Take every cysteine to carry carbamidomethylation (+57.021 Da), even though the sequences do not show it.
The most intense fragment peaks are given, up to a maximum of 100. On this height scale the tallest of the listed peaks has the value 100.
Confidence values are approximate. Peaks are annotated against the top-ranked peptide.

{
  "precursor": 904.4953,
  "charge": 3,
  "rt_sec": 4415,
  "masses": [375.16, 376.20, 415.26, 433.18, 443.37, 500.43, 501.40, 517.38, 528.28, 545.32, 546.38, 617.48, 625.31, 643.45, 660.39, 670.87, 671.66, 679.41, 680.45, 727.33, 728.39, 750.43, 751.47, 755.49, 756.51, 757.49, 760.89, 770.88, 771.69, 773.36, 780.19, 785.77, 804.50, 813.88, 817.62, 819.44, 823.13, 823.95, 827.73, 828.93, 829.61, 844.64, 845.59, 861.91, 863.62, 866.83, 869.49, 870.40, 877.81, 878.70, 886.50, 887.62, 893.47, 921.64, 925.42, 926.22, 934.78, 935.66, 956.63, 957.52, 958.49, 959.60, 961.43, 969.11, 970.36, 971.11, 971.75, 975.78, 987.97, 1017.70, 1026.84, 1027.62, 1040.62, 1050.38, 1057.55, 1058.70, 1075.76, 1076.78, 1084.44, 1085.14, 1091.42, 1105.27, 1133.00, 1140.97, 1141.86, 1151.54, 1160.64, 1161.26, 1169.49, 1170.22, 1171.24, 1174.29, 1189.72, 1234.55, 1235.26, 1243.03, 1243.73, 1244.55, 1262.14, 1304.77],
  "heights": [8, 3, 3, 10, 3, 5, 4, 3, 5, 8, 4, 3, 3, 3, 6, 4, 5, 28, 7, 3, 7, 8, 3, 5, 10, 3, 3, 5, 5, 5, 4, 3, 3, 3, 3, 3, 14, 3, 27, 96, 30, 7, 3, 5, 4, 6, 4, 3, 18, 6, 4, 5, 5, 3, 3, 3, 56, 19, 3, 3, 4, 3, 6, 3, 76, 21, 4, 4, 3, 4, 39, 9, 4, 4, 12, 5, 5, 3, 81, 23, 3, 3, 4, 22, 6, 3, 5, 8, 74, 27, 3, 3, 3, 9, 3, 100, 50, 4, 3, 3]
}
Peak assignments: 1243.03: y24^2, 828.93: y24^3, 1084.44: y21^2, 970.36: y19^2, 1169.49: y23^2, 934.78: y18^2, 1026.84: y20^2, 679.41: y7, 827.73: b24^3 or y16^2, 1085.14: b21-H2O^2, 1140.97: y22^2, 877.81: y17^2, 823.13: y24-H2O^3 or y24-NH3^3, 1057.55: b10, 756.51: b7-NH3, 375.16: b3, 545.32: b5, 750.43: y8, 680.45: y7 M+1, 660.39: b6, 1058.70: b10 M+1, 773.36: b7, 958.49: b9, 863.62: y9, 959.60: b9 M+1, 757.49: b7-NH3 M+1, 376.20: b3 M+1, 751.47: y8 M+1
Sequences that fit:
* NIFGLDLANVNSLNLLHLAPGGHVGR (0.99)
Molecular formula: C121H195N37O34; Monoisotopic mass: 2710.4667 Da; Protein: Large ribosomal subunit protein uL4 (RPL4, P49669); Location: 221-246; Organism: Trypanosoma brucei

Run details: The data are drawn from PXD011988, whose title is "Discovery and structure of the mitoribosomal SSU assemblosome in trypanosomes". Sample species: Trypanosoma brucei brucei TREU927. Recorded for this sample: strain: TREU927; material: affinity-purified mitoribosomal small subunit assembly intermediate. Protease for the digest: trypsin. The experiment used LTQ Orbitrap Elite as its mass spectrometer. Fragment m/z values are accurate only to about 0.5.